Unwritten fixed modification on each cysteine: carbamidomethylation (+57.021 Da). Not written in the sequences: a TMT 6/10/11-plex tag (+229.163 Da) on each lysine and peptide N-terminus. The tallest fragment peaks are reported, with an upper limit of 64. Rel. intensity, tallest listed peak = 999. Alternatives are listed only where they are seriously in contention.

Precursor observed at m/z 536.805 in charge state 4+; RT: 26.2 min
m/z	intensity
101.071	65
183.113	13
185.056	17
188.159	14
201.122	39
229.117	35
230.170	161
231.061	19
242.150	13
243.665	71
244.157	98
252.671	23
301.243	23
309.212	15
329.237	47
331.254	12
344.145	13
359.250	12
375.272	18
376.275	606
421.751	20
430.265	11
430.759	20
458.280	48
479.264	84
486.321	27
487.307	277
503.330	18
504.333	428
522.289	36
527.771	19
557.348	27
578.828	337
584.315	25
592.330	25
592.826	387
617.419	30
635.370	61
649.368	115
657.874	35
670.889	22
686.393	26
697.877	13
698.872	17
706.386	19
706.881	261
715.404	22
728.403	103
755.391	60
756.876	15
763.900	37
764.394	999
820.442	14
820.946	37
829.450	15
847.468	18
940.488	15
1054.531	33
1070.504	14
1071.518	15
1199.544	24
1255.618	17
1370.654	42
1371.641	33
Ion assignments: Imm-Q = 101.071 | internal EV-CO = 201.122 | internal EV = 229.117 | whole tag = 230.170 | internal DD = 231.061 | internal LQ = 242.150 | y2-NH3^2 = 244.157 | y2^2 = 252.671 | a1 = 301.243 | y3^2 = 309.212 | b1 = 329.237 | internal LDD = 344.145 | y1-NH3 = 359.250 | y1 = 376.275 | b5^2 = 421.751 | b2 = 458.280 | b6^2 = 479.264 | y2-H2O = 486.321 | y2-NH3 = 487.307 | y2 = 504.333 | b7-NH3^2 = 527.771 | b3 = 557.348 | b8-NH3^2 = 584.315 | b8^2 = 592.826 | y3 = 617.419 | b9^2 = 649.368 | b4 = 686.393 | b10-H2O^2 = 697.877 | b10^2 = 706.881 | precursor^3 = 715.404 | b11-H2O^2 = 755.391 | b11^2 = 764.394 | y5 = 847.468 | b6-NH3 = 940.488 | b7-NH3 = 1054.531
Ranked matches:
1) VEVERDNLLDDLQK (confidence 0.99)
Modified residues: only the fixed ones
Molecular formula: C87[13C]8H160N22[15N]2O31
Share of listed intensity explained: 79%
Bond coverage: 12 of 13
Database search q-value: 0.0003
Neutral mass: 2143.191 Da

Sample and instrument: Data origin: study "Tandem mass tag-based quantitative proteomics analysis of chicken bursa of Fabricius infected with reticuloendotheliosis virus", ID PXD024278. organism=Gallus gallus. Sample conditions: strain: specific-pathogen-free chicken; material: bursa of Fabricius; fraction: 5. The peptides result from digestion with trypsin. The fragmentation method was HCD, and the measurements were made on Q Exactive Plus.